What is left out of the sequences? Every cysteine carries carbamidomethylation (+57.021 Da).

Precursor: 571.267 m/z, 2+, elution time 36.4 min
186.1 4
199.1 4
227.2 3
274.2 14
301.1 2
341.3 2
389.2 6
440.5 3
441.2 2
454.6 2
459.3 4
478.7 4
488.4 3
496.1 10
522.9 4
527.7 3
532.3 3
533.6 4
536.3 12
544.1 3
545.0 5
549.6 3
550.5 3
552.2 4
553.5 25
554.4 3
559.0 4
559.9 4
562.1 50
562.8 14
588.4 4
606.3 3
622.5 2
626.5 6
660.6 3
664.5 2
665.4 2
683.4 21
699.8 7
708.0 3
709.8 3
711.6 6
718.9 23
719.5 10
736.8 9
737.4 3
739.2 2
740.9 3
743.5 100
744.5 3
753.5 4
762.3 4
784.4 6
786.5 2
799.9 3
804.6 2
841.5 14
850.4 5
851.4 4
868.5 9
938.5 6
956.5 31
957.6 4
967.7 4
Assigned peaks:
b_2: 186.1
y_2: 274.2
b_3: 301.1
b_4-NH3: 341.3
y_3: 389.2
b_5-H2O: 441.2
b_5: 459.3
y_4: 536.3
p-H2O++: 562.1
b_6-H2O: 588.4
b_6: 606.3
y_5: 683.4
b_7: 753.5
y_6: 784.4
y_7: 841.5
b_8-H2O: 850.4
b_8: 868.5
y_8-H2O: 938.5
y_8: 956.5
y_8 isotope: 957.6
b_9: 967.7
Call: GQDGTFFDVR
Chance of being right: 99%
PTMs: none
Elemental formula: C50H72N14O17
Intensity explained: 40%
Bonds covered: 8 of 9
Protein: Acireductone dioxygenase (mtnD, O31669)
Location: 121-130
Species: Bacillus subtilis
Observed mass: 1140.519 Da
Residues the ladder does not order: G1-Q2

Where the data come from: The sample is from Bacillus subtilis subsp. subtilis str. 168. Experimental condition: strain: 168 trp+; material: cells (intracellular proteins); extract: Arg-C digest; method: LTQ Orbitrap Elite, CID. How were the ions fragmented? By CID. Fragments were measured at unit resolution, so match them within 0.5 m/z.